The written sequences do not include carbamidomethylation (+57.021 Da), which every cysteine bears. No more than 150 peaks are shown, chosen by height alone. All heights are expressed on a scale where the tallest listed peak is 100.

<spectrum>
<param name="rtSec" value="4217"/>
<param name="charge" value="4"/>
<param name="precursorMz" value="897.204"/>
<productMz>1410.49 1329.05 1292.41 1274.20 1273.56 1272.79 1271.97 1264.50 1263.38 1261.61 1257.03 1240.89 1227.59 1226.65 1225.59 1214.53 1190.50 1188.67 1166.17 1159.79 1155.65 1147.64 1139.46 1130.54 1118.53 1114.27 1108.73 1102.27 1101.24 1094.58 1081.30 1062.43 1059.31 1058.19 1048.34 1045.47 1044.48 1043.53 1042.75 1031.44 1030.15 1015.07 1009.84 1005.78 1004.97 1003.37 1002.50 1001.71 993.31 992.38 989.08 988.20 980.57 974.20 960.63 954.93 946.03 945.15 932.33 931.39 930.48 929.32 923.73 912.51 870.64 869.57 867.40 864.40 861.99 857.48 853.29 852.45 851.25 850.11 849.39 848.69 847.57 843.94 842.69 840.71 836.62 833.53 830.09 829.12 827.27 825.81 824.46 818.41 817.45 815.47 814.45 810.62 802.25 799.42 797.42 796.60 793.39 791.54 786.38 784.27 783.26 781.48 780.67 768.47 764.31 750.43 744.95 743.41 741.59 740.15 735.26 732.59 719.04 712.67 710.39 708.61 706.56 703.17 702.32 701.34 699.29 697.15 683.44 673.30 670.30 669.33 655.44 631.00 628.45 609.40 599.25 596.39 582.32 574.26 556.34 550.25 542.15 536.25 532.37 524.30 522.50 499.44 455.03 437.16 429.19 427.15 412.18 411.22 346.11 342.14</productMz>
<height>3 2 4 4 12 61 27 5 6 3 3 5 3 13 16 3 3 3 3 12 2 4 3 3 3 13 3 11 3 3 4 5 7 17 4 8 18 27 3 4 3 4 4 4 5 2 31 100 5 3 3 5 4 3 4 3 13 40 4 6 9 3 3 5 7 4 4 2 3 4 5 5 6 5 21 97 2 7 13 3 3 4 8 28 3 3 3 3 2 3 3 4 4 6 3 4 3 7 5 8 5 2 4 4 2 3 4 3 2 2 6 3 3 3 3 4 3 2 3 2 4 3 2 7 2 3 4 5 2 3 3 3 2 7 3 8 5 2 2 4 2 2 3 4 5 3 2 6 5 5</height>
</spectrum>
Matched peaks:
ion	m/z
y5	699.29
y9	1190.50
y10 +A	1261.61
y14^2	829.12
y16^2 +MT	945.15
y17^2 +I	1001.71
y18^2 +I	1058.19
y22^2	1271.97
y22^3	848.69
b3 +VM(ox)V	346.11
b5 +VE	574.26
b6 +V	673.30
b8 +EQ	930.48
b9 +I	1043.53
b15^2	849.39
b7-18	784.27
b8 M+1	931.39
b9 M+1	1044.48
Ranked matches:
- VM(ox)VVEVEQIPEDSIIMTPAQVAQHLLEEHER, 0.99
PTMs: oxidation on M2
Calculated monoisotopic mass: 3584.7855 Da
Matched intensity: 40%
Cleavages seen: 12 of 30

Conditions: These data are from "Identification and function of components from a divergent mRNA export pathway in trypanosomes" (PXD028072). The sample was taken from Trypanosoma cruzi Dm28c. The study looks for protein interactors of the mRNA export factors TcSub2 and TceIF4AIII in Trypanosoma cruzi, to find new parts of the trypanosome mRNA maturation and export machinery. Each bait purification is paired with a wild-type control purification. Sample details: strain: Dm28c; genotype: wild type. Cleavage enzyme: trypsin. MS instrument: LTQ Orbitrap XL ETD. MS2 resolution: low (0.5 m/z tolerance).